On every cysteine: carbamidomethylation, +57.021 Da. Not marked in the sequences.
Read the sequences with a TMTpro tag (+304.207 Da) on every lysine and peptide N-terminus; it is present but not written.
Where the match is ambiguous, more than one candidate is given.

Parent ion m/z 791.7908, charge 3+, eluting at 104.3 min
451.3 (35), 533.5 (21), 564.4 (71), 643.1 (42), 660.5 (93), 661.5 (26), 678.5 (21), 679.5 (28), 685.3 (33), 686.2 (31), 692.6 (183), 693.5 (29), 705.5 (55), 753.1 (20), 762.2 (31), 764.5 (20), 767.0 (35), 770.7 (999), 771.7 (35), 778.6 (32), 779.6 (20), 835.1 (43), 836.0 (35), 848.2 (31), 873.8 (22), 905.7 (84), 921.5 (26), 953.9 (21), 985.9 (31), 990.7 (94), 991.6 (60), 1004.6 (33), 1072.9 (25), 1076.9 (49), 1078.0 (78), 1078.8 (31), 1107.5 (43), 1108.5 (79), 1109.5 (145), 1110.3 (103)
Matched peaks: {"451.3": "y1", "533.5": "b2", "564.4": "y2", "643.1": "b6^2", "679.5": "y3", "692.6": "b7^2", "705.5": "b4", "778.6": "y4", "779.6": "y4 isotope", "835.1": "y9^2", "905.7": "b11^2", "990.7": "y6", "991.6": "y6 isotope"}
Best match: VEGDM(+15.99)KVPDVDIK
Reliability: high
Mods: oxidation on M5 | Share of listed intensity explained: 27% | Bond coverage: 8 of 12 | Protein: Neuroblast differentiation-associated protein AHNAK (AHNAK, Q09666) | Position in protein: 3116-3128 | Observed mass: 2372.351 Da | Order not fixed by the main ion series: V1-E2, G3-D4, M5-K6, P8-D9

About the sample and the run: The sample was obtained from Homo sapiens. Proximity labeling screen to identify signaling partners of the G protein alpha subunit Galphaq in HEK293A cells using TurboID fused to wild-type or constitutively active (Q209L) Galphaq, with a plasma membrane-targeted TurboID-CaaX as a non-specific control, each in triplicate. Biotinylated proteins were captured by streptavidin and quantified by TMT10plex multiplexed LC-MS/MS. Experimental condition: strain: HEK293A; material: cells; extract: streptavidin pulldown of biotinylated proteins; multiplexed conditions: Galphaq(Q209L)-TurboID, Galphaq(wild type)-TurboID, TurboID-CaaX control. Digestion: trypsin. Instrument and fragmentation method: Orbitrap Fusion, CID. Fragment tolerance: 0.5 m/z.